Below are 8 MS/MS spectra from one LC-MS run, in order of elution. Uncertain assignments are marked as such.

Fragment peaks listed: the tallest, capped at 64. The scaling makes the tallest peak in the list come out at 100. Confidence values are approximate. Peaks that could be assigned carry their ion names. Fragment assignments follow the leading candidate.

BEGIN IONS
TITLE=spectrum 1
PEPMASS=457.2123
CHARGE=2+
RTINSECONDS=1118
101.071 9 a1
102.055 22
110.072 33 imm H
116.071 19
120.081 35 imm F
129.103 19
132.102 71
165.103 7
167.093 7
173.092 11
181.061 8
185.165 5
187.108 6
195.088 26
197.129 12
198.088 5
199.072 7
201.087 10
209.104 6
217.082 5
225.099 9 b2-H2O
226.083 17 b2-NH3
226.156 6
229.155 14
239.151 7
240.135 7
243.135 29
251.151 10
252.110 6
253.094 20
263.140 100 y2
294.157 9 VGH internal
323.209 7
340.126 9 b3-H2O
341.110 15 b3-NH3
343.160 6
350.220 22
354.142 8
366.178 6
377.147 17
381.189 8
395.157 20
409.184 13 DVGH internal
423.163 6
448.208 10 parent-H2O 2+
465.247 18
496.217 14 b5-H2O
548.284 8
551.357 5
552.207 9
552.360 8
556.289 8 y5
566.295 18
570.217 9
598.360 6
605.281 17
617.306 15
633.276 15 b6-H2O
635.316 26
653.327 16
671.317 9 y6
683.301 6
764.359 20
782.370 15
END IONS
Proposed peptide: QNDVGHPF
Probability correct: 80%

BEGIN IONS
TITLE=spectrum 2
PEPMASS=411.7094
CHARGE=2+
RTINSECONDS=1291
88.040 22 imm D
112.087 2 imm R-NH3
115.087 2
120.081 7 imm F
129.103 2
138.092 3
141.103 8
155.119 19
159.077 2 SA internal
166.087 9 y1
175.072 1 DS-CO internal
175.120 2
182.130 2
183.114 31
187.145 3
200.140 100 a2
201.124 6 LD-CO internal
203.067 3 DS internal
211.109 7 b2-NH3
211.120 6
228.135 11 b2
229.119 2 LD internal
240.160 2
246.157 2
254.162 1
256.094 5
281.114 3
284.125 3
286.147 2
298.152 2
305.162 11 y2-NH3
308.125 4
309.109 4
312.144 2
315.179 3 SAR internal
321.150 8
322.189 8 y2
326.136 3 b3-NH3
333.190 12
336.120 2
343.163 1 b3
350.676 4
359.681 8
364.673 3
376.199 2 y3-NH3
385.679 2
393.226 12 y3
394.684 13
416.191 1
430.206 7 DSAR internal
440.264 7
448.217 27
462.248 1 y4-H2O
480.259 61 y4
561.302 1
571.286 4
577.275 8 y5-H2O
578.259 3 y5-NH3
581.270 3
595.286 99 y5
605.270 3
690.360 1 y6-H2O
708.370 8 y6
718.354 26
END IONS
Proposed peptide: NLDSARF
Probability correct: 99%
Matched intensity: 63% | Cleavages seen: 6 of 6

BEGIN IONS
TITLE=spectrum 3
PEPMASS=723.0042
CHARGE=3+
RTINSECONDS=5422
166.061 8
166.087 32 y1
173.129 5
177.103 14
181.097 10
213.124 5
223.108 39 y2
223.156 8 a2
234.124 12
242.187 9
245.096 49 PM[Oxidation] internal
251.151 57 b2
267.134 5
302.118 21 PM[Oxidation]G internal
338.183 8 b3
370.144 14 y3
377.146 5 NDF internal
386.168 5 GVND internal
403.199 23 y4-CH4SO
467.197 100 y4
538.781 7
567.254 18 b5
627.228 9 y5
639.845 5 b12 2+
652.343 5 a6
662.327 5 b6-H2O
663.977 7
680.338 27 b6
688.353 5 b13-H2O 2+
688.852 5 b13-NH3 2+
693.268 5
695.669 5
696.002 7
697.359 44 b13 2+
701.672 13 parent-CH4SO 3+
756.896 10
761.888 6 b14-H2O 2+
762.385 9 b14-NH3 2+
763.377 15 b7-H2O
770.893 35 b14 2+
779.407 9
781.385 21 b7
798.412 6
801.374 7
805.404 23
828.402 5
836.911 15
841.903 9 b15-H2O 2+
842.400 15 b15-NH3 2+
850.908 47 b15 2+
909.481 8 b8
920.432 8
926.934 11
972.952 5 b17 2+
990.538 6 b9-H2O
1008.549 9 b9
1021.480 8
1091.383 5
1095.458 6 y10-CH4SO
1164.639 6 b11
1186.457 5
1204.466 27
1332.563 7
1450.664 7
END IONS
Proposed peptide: LHSNN[Deamidated]ITKVGVNDFC[Carbamidomethyl]PM[Oxidation]GF
Probability correct: 65%
Lower-ranked matches: LHSN[Deamidated]NITKVGVNDFC[Carbamidomethyl]PM[Oxidation]GF (35%)

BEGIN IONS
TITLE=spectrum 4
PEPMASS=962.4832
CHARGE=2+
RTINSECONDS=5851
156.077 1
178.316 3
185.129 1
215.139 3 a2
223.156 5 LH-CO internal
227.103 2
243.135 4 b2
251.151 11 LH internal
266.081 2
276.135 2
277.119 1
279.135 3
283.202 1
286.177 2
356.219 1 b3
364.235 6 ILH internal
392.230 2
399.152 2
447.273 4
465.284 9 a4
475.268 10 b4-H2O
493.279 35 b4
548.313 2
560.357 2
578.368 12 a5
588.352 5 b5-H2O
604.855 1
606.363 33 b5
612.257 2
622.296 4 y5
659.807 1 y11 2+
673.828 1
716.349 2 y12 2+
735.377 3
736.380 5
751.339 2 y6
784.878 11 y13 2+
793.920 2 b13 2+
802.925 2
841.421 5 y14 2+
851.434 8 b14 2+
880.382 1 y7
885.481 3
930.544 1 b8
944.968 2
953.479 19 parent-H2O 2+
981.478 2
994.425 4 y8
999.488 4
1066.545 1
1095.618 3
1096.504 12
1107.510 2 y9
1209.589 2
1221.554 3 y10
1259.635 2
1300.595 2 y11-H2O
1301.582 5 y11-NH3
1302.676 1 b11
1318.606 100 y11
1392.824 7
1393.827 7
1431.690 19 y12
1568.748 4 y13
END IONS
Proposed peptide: EILHLPNLNEEQRN[Deamidated]GF
Probability correct: 99%
Matched intensity: 78% | Cleavages seen: 12 of 15

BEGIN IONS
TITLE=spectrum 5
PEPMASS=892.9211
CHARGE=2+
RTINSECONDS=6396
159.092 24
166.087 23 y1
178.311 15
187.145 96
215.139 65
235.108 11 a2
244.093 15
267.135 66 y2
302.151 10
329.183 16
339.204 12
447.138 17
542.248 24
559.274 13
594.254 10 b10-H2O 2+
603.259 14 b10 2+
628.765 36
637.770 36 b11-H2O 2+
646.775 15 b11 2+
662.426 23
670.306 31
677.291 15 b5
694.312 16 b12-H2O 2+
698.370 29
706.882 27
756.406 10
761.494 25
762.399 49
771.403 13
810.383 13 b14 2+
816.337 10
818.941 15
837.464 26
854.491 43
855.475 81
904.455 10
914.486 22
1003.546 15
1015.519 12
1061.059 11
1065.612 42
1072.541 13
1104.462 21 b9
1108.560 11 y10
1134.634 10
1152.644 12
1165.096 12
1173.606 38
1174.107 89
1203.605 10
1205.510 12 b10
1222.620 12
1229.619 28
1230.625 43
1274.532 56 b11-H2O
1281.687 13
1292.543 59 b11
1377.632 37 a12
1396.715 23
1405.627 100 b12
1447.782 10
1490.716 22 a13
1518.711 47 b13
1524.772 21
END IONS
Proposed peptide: DFEERPNTDTSIITF
Probability correct: 99%
Matched intensity: 33% | Cleavages seen: 7 of 14

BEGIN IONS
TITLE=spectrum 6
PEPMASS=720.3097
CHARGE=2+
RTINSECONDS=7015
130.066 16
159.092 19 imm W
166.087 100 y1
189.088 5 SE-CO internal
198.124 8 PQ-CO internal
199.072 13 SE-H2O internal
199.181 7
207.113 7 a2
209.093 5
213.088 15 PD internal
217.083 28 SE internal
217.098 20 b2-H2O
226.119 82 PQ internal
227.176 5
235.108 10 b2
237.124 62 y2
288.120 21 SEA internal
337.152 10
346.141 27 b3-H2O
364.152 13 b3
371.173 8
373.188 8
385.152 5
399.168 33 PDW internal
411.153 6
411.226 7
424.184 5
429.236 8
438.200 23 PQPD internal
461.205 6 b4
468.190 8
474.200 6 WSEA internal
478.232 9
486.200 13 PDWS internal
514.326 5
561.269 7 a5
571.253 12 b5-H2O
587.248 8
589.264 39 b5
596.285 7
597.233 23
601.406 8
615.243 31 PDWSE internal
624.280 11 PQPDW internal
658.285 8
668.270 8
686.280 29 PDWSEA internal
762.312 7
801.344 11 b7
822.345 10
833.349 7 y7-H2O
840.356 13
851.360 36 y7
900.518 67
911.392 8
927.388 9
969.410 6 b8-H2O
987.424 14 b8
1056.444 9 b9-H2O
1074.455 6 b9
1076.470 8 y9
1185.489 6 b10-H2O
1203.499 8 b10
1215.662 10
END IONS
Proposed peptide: FSEPQPDWSEAF
Probability correct: 99%
Matched intensity: 72% | Cleavages seen: 9 of 11

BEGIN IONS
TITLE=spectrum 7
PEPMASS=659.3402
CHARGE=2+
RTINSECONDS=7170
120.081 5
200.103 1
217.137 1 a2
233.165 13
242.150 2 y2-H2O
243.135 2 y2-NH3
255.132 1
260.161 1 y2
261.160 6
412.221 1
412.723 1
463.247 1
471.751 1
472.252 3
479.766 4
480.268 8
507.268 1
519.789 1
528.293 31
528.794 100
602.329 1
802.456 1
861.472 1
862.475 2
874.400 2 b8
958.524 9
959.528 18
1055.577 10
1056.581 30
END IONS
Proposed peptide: MIGSVEEQLAQL
Probability correct: 60%

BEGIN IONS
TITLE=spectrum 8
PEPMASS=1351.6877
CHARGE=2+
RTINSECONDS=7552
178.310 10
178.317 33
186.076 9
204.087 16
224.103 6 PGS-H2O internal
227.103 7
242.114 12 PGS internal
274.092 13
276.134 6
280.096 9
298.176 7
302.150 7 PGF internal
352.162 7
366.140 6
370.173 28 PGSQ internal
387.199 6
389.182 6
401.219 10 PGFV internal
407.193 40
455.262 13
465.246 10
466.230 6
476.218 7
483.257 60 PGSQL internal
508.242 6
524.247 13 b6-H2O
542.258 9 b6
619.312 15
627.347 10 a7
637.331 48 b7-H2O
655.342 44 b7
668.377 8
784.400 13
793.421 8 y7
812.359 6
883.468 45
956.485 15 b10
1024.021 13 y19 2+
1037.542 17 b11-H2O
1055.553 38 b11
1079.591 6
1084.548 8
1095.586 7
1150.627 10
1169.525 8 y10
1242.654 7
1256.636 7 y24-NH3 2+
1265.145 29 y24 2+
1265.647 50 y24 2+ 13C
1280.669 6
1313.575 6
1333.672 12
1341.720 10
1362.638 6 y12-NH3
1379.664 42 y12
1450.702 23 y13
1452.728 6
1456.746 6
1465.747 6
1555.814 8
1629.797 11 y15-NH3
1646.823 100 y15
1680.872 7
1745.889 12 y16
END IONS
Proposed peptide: TAPGSQLPGFVPVAPIC[Carbamidomethyl]TDKINAANY picked at isotope +1
Probability correct: 90%
Matched intensity: 60% | Cleavages seen: 9 of 25

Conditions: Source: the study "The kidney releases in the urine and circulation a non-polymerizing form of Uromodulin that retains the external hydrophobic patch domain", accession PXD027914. Sample source (organism): Homo sapiens. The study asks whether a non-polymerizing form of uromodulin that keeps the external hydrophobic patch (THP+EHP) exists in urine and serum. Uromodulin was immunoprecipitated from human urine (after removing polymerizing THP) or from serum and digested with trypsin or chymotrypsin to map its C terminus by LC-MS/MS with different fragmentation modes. The sample: method: Orbitrap Fusion Lumos, chymotrypsin digest, EThcD. The protein sample was treated with chymotrypsin for digestion. The spectra were recorded with HCD fragmentation.